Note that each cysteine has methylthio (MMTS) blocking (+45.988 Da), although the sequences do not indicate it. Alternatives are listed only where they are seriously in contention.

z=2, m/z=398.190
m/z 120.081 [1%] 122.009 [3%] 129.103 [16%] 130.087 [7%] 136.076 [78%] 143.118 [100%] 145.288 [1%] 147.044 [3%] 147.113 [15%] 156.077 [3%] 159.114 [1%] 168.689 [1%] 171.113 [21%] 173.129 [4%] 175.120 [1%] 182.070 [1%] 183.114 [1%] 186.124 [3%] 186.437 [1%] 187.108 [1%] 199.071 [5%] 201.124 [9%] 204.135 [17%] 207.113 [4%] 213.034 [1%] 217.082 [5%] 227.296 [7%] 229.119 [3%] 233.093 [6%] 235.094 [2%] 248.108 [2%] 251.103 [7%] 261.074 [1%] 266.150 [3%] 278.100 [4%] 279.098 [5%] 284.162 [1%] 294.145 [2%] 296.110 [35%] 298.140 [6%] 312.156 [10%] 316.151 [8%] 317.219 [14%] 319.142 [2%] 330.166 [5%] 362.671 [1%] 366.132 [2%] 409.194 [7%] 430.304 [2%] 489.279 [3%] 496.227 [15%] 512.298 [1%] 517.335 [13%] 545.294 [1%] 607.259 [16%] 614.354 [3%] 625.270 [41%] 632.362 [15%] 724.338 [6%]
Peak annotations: y1-18 at 129.103; y1-17 at 130.087; a2 at 143.118; y1 at 147.113; b2 at 171.113; SL-28 internal at 173.129; SL-18 internal at 183.114; ES-18 internal at 199.071; SL internal at 201.124; ES internal at 217.082; VE internal at 229.119; y2-18 at 278.100; y2 at 296.110; VES-18 internal at 298.140; ESL-18 internal at 312.156; VES internal at 316.151; ESL internal at 330.166; y6(2+) at 362.671; y3 at 409.194; y4 at 496.227; y5-18 at 607.259; y5 at 625.270; y6 at 724.338
Sequences that fit: {"AVESLCK": 0.85, "AVESCLK": 0.15}
Different peptides fit this precursor.
Chemical formula: C32H58N8O11S2; Calculated mass: 794.3666 Da; Bond coverage: 6 of 6; From protein: Serine/threonine-protein phosphatase 2A 65 kDa regulatory subunit A alpha isoform (PP2AA1, Q38845); Observed mass: 794.365 Da; Order not fixed by the main ion series: none

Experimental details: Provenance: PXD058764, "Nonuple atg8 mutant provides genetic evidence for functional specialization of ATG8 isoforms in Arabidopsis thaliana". Sample organism: Arabidopsis thaliana. Protein digestion was performed with trypsin. The measurements used Orbitrap Exploris 480 as the mass spectrometer and HCD for fragmentation.